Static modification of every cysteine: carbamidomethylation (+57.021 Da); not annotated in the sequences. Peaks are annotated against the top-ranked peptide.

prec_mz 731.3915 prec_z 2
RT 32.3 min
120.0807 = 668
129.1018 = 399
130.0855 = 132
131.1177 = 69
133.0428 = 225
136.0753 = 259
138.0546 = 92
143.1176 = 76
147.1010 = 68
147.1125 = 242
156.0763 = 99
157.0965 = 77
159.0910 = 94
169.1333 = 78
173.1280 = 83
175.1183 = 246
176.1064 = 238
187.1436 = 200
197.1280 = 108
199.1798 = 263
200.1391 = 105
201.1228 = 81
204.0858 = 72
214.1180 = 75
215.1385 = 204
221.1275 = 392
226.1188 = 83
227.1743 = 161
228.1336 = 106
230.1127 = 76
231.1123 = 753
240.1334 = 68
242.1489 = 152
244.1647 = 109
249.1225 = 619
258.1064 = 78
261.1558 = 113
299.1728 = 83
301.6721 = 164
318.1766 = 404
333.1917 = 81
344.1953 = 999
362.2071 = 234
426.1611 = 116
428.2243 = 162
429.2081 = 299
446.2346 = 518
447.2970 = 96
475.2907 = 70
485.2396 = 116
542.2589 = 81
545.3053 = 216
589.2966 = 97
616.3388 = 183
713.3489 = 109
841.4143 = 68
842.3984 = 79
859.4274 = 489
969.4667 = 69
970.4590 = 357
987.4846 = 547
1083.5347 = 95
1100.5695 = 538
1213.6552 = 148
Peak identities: 120.0807 immonium F; 129.1018 y1-H2O+; 130.0855 y1-NH3+; 147.1125 y1+; 187.1436 internal TI-CO; 197.1280 internal TI-H2O; 199.1798 internal IL-CO; 200.1391 internal VQ-CO; 215.1385 internal TI; 221.1275 a2+; 227.1743 internal IL; 228.1336 internal VQ; 230.1127 internal QE-CO; 231.1123 b2-H2O+; 242.1489 internal LQ; 249.1225 b2+; 258.1064 internal QE; 261.1558 y2+; 299.1728 internal AVQ; 318.1766 y3+; 344.1953 b3-H2O+; 362.2071 b3+; 428.2243 y4-H2O+; 429.2081 y4-NH3+; 446.2346 y4+; 447.2970 a4+; 475.2907 b4+; 485.2396 y9-H2O++; 545.3053 y5+; 616.3388 y6+; 841.4143 y8-H2O+; 842.3984 y8-NH3+; 859.4274 y8+; 969.4667 y9-H2O+; 970.4590 y9-NH3+; 987.4846 y9+; 1083.5347 y10-NH3+; 1100.5695 y10+; 1213.6552 y11+
Interpretation: FTILQENAVQGNK (prob. 99%)
PTMs: none | Elemental formula: C64H104N18O21 | Explained intensity: 79% | Neutral mass: 1460.768 Da | Cleavage: one end was not made by the enzyme | Residues the ladder does not order: F1-T2, E6-N7

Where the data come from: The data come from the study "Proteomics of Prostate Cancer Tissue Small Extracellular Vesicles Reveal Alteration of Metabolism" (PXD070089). organism=Mus musculus. enzyme=trypsin. Instrument and fragmentation method: Q Exactive HF, HCD.